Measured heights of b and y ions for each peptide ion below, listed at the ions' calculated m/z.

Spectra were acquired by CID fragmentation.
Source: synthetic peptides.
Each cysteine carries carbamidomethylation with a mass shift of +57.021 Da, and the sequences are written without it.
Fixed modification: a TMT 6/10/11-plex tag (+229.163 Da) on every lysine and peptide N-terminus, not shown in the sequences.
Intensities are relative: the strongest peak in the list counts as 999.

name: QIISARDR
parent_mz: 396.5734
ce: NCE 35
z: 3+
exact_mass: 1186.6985
mz_array: [175.119,223.627,259.146,290.146,302.662,358.229,359.204,415.746,449.787,471.313,507.301,517.284,584.397,604.316,671.429,742.466]
intensity_array: [300,10,30,40,30,230,80,50,70,679,999,160,70,40,20,10]
ion: ["y1","y3++","y4++","y2","y5++","b1","y6++","y7++","b6++","b2","b7++","y4","b3","y5","b4","b5"]

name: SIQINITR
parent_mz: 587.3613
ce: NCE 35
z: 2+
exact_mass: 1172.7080
mz_array: [175.119,276.167,317.202,372.722,389.251,429.264,430.286,503.294,558.345,616.378,671.429,744.436,785.472,857.520,898.556,999.604]
intensity_array: [160,60,320,40,90,40,320,220,899,230,539,460,999,380,619,500]
ion: ["y1","y2","b1","y6++","y3","y7++","b2","y4","b3","y5","b4","y6","b5","y7","b6","b7"]

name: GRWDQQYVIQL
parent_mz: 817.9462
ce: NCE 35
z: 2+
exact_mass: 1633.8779
mz_array: [373.245,443.293,500.762,582.293,629.372,631.828,674.854,688.370,744.399,752.399,872.458,891.493,1000.516,1163.579,1262.648,1348.701,1375.732]
intensity_array: [30,20,60,210,20,430,50,420,240,999,20,20,30,40,90,20,100]
ion: ["y3","b2","b6++","b7++","b3","b8++","y10++","b9++","b4","b10++","b5","y7","b6","b7","b8","y10","b9"]

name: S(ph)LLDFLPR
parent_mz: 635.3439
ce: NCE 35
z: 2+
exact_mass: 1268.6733
mz_array: [272.172,380.721,385.256,397.169,437.263,510.253,532.324,623.337,647.351,738.364,760.435,873.519,885.432,998.516]
intensity_array: [100,10,60,50,10,10,999,80,80,370,60,120,50,140]
ion: ["y2","y6++","y3","b1","y7++","b2","y4","b3","y5","b4","y6","y7","b5","b6"]

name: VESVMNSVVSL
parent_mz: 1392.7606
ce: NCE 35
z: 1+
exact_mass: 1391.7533
mz_array: [458.281,545.313,644.382,775.422,889.465,976.497,1075.566,1174.634,1261.666]
intensity_array: [50,70,140,140,190,310,519,999,370]
ion: ["b2","b3","b4","b5","b6","b7","b8","b9","b10"]

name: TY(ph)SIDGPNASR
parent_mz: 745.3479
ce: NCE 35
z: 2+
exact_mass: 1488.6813
mz_array: [331.218,333.188,544.284,574.248,601.305,661.280,716.332,774.364,829.416,889.391,916.448,946.412,1157.508,1159.478,1228.545,1315.577]
intensity_array: [10,10,30,10,999,20,40,50,10,879,20,40,20,10,20,10]
ion: ["b1","y3","y5","b2","y6","b3","y7","b4","y8","b5","y9","b6","b8","y10","b9","b10"]